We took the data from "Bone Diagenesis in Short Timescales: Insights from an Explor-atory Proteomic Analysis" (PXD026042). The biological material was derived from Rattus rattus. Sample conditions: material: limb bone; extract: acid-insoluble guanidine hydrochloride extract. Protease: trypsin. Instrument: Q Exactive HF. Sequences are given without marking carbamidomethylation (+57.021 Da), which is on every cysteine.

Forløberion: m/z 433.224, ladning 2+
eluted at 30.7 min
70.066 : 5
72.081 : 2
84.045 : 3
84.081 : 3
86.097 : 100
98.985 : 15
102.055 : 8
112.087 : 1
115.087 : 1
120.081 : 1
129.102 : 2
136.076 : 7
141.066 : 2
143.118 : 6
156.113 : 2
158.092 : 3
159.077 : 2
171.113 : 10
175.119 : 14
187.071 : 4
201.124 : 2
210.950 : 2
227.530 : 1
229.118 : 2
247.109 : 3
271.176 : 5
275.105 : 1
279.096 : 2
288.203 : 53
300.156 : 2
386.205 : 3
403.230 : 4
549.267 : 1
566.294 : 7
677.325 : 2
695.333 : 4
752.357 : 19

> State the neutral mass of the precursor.
With 1.00728 as the proton mass, (m/z − 1.00728) × 2 = 864.433 Da.

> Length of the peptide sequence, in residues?
Length: 7 residues.

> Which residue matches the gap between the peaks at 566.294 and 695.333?
Difference 129.039, in line with glutamate (E) (residue mass 129.043).

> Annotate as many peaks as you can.
175.12 (y1+ +R); 288.20 (y2+ +L); 403.23 (y3+ +D); 566.29 (y4+ +Y); 695.33 (y5+ +E); 752.36 (y6+ +G); 171.11 (b2+ +LG); 300.16 (b3+ +E); 158.09 (y1-NH3+); 271.18 (y2-NH3+); 386.21 (y3-NH3+); 549.27 (y4-NH3+); 677.33 (y5-H2O+); 143.12 (a2+); 159.08 (internal GE-CO); 187.07 (internal GE); 201.12 (internal DL-CO); 229.12 (internal DL); 279.10 (internal YD); 84.05 (immonium E-H2O); 86.10 (immonium L/I); 102.06 (immonium E); 112.09 (immonium R-NH3); 136.08 (immonium Y)

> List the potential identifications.
LGEYDLR
ID confidence: 0.99

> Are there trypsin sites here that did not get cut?
Missed cleavages: none.